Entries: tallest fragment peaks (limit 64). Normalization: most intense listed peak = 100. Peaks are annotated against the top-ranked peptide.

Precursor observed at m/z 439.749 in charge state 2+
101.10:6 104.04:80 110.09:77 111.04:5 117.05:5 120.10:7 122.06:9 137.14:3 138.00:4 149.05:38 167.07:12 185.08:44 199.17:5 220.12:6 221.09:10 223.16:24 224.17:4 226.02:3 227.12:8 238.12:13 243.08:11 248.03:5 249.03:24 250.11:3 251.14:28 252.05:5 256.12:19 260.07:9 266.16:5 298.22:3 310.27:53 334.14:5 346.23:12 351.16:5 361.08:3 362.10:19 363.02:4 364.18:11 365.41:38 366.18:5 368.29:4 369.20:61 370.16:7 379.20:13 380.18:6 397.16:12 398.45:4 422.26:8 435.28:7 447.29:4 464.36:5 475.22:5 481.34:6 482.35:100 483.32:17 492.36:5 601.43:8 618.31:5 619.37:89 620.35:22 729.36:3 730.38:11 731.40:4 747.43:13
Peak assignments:
* 185.08 = y1
* 256.12 = y2
* 482.35 = y4
* 619.37 = y5
* 310.27 = y5(2+)
* 747.43 = y6
* 260.07 = b2
* 397.16 = b3
* 167.07 = y1-18
* 238.12 = y2-18
* 730.38 = y6-17
* 243.08 = b2-17
* 379.20 = b3-18
* 369.20 = y3 or a3
* 110.09 = imm(H)
* 483.32 = y4 13C
* 620.35 = y5 13C
* 731.40 = y6-17 13C
Suggested sequence: MQHLIAR(+10.01)
How sure: firm, 99%
Other contenders: nothing close
Modified residues: a heavy SILAC label on R7
Formula: C31[13C]6H65N9[15N]4O9S
Monoisotopic mass: 877.4832 Da
Intensity explained: 55%
Backbone bonds with an ion: 5 of 6
From protein: Pyruvate kinase PKM (PKM, P14618)
Taxon: Homo sapiens
Precursor neutral mass: 877.483 Da
Order taken from the database: none

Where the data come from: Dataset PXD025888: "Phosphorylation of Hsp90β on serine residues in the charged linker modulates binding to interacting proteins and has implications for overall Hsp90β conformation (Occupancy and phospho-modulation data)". The sample is from Homo sapiens. Instrument of acquisition: Orbitrap Fusion. Fragment masses are of low resolution, good to about 0.5 m/z.